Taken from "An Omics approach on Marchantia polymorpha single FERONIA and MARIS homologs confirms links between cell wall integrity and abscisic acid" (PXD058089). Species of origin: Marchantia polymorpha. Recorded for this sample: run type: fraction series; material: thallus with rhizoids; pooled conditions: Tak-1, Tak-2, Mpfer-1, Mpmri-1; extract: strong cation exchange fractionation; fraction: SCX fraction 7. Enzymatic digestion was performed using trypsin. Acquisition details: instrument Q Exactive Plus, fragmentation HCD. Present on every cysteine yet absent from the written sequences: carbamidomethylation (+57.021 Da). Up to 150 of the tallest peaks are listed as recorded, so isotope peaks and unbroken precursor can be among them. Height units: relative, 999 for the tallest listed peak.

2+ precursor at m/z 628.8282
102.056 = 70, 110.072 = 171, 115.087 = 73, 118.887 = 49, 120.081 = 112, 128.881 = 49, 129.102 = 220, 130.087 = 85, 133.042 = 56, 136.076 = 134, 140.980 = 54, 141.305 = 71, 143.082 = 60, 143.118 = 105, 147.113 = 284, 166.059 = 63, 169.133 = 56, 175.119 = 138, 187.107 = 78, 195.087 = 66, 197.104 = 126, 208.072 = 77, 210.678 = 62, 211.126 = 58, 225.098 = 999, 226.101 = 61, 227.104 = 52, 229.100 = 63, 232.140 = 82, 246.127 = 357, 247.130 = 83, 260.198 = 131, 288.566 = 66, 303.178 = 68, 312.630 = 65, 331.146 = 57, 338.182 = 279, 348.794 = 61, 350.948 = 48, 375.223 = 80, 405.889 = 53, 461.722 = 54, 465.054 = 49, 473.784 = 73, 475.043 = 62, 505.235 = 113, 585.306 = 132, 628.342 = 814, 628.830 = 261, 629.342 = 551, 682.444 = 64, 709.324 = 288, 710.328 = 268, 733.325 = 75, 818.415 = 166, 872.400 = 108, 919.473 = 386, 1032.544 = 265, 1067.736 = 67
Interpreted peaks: [(110.072, "Imm-H"), (129.102, "y(1)-H2O"), (130.087, "y(1)-NH3"), (147.113, "y(1)"), (197.104, "a(2)"), (225.098, "b(2)"), (226.101, "b(2) isotope"), (260.198, "y(2)"), (338.182, "b(3)"), (375.223, "y(3)"), (585.306, "y(11)(2+)"), (628.830, "p(2+)"), (818.415, "y(8)"), (919.473, "y(9)"), (1032.544, "y(10)")]
First choice: SHITGVTADDLK, probability 0.99
Mods: none; Chemical formula: C53H89N15O20; Matched intensity: 42%; Bonds covered: 7 of 11; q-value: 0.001; Precursor neutral mass: 1255.642 Da